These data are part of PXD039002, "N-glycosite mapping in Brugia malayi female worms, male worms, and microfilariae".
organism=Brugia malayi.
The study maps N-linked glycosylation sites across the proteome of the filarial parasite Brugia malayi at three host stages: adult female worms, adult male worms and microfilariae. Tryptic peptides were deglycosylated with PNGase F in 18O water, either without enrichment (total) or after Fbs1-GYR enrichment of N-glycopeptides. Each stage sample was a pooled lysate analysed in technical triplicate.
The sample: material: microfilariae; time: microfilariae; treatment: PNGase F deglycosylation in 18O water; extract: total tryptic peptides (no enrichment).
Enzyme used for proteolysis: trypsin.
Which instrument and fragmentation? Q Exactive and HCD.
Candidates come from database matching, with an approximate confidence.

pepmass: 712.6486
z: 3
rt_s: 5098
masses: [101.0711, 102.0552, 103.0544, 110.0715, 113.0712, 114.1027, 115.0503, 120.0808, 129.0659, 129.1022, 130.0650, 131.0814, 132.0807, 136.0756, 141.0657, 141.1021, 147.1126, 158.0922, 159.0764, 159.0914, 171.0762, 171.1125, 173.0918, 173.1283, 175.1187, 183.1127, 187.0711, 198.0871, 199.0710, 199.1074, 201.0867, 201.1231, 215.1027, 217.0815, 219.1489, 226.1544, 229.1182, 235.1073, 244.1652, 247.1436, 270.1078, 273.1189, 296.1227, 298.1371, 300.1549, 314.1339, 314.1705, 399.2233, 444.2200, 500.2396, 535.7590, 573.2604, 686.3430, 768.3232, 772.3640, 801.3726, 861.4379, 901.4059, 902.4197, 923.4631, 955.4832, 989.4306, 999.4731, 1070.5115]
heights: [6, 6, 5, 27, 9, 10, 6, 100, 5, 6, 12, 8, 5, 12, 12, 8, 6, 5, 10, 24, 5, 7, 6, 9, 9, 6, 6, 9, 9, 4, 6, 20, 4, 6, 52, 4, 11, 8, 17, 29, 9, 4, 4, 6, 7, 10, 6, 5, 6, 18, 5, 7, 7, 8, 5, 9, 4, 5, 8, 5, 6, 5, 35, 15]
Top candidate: GTGGQSIWGEDFEDEFHPK
Posterior probability: 0.90
Lower-ranked matches: n/a
Elemental formula: C95H130N24O33; Precursor mass error: +0.4 ppm; Intensity explained: 38%; Protein's organism: Brugia malayi; Measured neutral mass: 2134.924 Da; Residues whose order the peaks leave open: G1-T2, Q5-I7, W8-F12, D14-H17
Peaks accounted for: 120.0808 = immonium F, 110.0715 = immonium H, 159.0914 = immonium W, 244.1652 = y2, 141.0657 = b2-H2O, 159.0764 = b2, 198.0871 = b3-H2O, 131.0814 = a2, 768.3232 = y12 2+, 102.0552 = immonium E, 129.1022 = y1-H2O, 444.2200 = internal SIWG, 101.0711 = immonium Q, 147.1126 = y1, 772.3640 = y6, 901.4059 = y7, 989.4306 = y17 2+, 273.1189 = b4, 226.1544 = y2-H2O